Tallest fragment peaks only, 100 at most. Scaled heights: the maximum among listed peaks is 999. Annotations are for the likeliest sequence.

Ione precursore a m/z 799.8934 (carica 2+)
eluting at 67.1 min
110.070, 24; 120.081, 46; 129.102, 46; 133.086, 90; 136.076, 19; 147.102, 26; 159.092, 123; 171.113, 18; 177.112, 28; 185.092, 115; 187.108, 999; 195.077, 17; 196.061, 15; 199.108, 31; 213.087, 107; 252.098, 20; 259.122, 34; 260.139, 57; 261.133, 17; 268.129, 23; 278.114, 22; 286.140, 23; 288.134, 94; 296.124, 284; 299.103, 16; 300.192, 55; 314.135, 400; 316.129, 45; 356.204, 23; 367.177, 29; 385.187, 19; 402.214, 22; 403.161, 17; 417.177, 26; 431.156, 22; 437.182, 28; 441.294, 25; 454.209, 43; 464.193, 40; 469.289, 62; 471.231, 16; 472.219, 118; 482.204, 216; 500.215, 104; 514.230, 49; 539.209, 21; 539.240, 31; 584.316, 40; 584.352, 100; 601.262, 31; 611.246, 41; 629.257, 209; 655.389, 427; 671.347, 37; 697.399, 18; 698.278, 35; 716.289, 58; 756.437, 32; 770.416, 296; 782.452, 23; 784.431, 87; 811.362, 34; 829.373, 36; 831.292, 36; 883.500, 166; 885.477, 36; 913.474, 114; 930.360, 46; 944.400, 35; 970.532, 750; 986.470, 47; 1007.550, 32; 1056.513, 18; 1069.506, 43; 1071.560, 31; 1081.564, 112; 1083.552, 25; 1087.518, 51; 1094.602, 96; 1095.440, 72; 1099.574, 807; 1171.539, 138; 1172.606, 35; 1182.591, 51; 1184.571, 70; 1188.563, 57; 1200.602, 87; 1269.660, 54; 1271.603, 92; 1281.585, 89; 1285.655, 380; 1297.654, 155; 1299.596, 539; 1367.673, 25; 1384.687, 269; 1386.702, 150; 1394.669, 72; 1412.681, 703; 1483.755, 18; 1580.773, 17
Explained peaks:
| m/z | ion |
|---|---|
| 187.108 | y2 |
| 300.192 | y3 |
| 584.352 | y5 |
| 655.389 | y6 |
| 770.416 | y7 |
| 883.500 | y8 |
| 970.532 | y9 |
| 1099.574 | y10 |
| 1285.655 | y11 |
| 1386.702 | y12 |
| 1483.755 | y13 |
| 213.087 | b2 |
| 314.135 | b3 |
| 500.215 | b4 |
| 629.257 | b5 |
| 716.289 | b6 |
| 829.373 | b7 |
| 944.400 | b8 |
| 1171.539 | b10 |
| 1299.596 | b11 |
| 1412.681 | b12 |
| 1081.564 | y10-H2O |
| 195.077 | b2-H2O |
| 296.124 | b3-H2O |
| 482.204 | b4-H2O |
| 611.246 | b5-H2O |
| 698.278 | b6-H2O |
| 811.362 | b7-H2O |
| 1281.585 | b11-H2O |
| 1394.669 | b12-H2O |
| 185.092 | a2 |
| 286.140 | a3 |
| 472.219 | a4 |
| 601.262 | a5 |
| 1271.603 | a11 |
| 1384.687 | a12 |
| 171.113 | internal-PT-CO |
| 199.108 | internal-PT |
| 260.139 | internal-TW-CO |
| 288.134 | internal-TW |
| 316.129 | internal-WE |
| 356.204 | internal-ARQ |
| 367.177 | internal-PTW-H2O |
| 385.187 | internal-PTW |
| 403.161 | internal-WES |
| 417.177 | internal-TWE |
| 469.289 | internal-ARQL |
| 471.231 | internal-DARQ |
| 514.230 | internal-PTWE |
| 159.092 | imm W |
Candidate sequences:
* DPTWESLDARQLPA (0.99)
Modifications: none
Elemental formula: C70H107N19O24
Monoisotopic mass: 1597.7736 Da
Precursor error: -0.9 ppm
Cleavages seen: 12 of 13
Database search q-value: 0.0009
Protein match: Plasma alpha-L-fucosidase (FUCA2, Q9BTY2)
Protein positions: 35-48
Taxon: Homo sapiens

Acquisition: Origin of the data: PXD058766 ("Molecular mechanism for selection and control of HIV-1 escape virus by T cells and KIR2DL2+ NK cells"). The study's record names Homo sapiens and Human immunodeficiency virus 1. No digest: the peptides were measured without adding a protease. Instrument: Q Exactive HF.